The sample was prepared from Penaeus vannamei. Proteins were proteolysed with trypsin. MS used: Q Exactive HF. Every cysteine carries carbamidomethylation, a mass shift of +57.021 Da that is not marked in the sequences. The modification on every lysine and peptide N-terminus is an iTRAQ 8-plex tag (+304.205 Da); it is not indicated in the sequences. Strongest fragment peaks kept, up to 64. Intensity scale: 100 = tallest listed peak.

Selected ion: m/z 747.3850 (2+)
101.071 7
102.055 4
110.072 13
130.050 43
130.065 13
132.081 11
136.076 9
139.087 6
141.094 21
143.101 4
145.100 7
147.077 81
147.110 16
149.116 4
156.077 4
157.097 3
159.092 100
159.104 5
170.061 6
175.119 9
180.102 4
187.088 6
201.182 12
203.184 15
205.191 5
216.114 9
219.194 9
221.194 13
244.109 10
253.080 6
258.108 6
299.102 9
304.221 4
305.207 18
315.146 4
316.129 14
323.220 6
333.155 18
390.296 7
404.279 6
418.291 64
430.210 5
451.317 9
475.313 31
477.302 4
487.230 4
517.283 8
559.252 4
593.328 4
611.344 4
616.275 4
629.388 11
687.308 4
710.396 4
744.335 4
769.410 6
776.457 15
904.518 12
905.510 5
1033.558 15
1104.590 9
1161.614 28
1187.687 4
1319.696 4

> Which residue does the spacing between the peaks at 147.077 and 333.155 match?
Gap: 186.078 | Match: tryptophan (W) | Residue mass: 186.079

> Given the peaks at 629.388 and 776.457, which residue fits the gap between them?
With a residue mass of 147.068, phenylalanine (F) matches the gap of 147.069.

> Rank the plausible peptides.
LGPGFQEAGWQ 99%

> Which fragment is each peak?
101.071 -> Imm-Q; 102.055 -> Imm-E; 130.050 -> y1-17; 147.077 -> y1; 159.092 -> Imm-W; 216.114 -> internal-GW-28; 244.109 -> internal-GW; 258.108 -> internal-QE; 315.146 -> y2-18; 316.129 -> y2-17; 333.155 -> y2; 390.296 -> a1; 418.291 -> b1; 475.313 -> b2; 559.252 -> internal-PGFQE; 629.388 -> b4; 776.457 -> b5; 904.518 -> b6; 1033.558 -> b7; 1104.590 -> b8; 1161.614 -> b9

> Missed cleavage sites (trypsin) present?
Missed cleavages: none.